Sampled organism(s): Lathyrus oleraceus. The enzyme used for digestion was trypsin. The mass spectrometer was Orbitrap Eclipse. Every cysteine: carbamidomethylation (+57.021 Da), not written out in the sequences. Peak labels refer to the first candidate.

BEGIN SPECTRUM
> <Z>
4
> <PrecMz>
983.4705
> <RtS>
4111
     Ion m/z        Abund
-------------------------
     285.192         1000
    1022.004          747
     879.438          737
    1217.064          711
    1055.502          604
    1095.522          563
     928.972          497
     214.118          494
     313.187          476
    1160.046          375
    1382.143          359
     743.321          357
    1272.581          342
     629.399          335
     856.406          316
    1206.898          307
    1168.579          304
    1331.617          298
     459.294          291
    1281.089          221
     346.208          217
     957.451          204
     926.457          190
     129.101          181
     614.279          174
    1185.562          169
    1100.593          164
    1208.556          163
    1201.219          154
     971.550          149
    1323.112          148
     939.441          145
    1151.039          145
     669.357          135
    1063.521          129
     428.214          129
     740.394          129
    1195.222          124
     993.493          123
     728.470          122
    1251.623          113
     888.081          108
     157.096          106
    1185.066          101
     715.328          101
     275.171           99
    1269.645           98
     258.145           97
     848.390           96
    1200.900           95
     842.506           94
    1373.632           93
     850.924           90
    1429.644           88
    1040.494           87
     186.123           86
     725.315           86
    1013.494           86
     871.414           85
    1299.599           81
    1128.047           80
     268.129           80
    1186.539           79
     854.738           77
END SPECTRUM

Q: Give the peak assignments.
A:
mz,ion
275.171,y2 +QK
346.208,y3 +A
459.294,y4 +L
629.399,y6 +GI
728.470,y7 +V
842.506,y8 +N
971.550,y9 +E
1100.593,y10 +E
850.924,y15 2+
879.438,y16 2+ +G
928.972,y17 2+ +V
993.493,y18 2+ +E
1022.004,y19 2+ +G
1095.522,y20 2+ +M(ox)
1160.046,y21 2+ +E
1217.064,y22 2+ +N
1281.089,y23 2+ +Q
1331.617,y24 2+ +T
888.081,y24 3+
1382.143,y25 2+ +T
1206.898,y34 3+
157.096,b2 +VG
214.118,b3 +G
313.187,b4 +V
669.357,b8
740.394,b9 +A
926.457,b11 +GE
1055.502,b12 +E
1168.579,b13 +I
1269.645,b14 +T
258.145,y2-NH3
1013.494,y19-NH3 2+
1063.521,y20-CH4SO 2+
1128.047,y21-CH4SO 2+
1151.039,y21-H2O 2+
1185.066,y22-CH4SO 2+
1208.556,y22-NH3 2+
1272.581,y23-NH3 2+
1323.112,y24-NH3 2+
1373.632,y25-NH3 2+
1251.623,b14-H2O
129.101,a2
186.123,a3
285.192,a4
428.214,int(PTSAA)
1185.562,y22-CH4SO 2+ M+1

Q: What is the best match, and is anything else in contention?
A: VGGVPTSAAGEEITTQNEM(ox)GEVGNDENKEENVGILAQK 99%

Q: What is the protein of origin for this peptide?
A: EF-hand domain-containing protein (KIW84_065015, A0A9D4WFK9, Pisum sativum), residues 263 to 300.

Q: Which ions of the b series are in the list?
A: b2, b3, b4, b8, b9, b11, b12, b13 and b14.

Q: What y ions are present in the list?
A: y2, y3, y4, y6, y7, y8, y9, y10, y15, y16, y17, y18, y19, y20, y21, y22, y23, y24, y25 and y34.